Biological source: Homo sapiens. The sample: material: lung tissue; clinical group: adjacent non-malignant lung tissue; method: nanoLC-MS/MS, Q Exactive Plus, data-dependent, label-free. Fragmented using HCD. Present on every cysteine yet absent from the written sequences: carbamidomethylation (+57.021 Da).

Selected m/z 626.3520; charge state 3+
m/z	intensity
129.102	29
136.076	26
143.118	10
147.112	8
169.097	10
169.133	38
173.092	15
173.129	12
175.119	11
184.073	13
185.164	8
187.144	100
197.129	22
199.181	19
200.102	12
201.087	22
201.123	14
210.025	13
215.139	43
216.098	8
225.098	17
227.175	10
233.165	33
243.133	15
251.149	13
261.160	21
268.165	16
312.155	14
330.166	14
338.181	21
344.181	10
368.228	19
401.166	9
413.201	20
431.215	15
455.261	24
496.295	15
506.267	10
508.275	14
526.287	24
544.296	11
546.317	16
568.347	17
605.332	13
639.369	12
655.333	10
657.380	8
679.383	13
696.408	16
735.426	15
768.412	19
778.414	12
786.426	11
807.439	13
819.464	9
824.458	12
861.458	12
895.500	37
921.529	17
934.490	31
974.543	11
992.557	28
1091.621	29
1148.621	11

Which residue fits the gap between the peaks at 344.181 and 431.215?
Taking the difference yields 87.034, in agreement with serine (S), residue mass 87.032.

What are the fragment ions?
mz,ion
368.228,y3
455.261,y4
568.347,y5
696.408,y6
824.458,y7
895.500,y8
1091.621,y10
546.317,y10++
215.139,b2
344.181,b3
431.215,b4
544.296,b5
657.380,b6
786.426,b7
679.383,y6-NH3
807.439,y7-NH3
197.129,b2-H2O
413.201,b4-H2O
526.287,b5-H2O
639.369,b6-H2O
768.412,b7-H2O
187.144,a2
173.129,internal-SI-CO
199.181,internal-IL-CO
200.102,internal-AQ
201.123,internal-SI
225.098,internal-SH
227.175,internal-IL
243.133,internal-IE
251.149,internal-HL
268.165,internal-PVA
312.155,internal-IES-H2O
330.166,internal-IES
338.181,internal-ISH

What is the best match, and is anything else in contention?
TIESILEPVAQQISHLV
Match probability: 0.99
Probably mixed in: AEEAISQTIDTIVDMIK/3 at m/z 626.32, with y1 147.112, b2 201.087, b4 401.166, y4 506.267, y5 605.332, y7 819.464, y8 934.490, y10 1148.621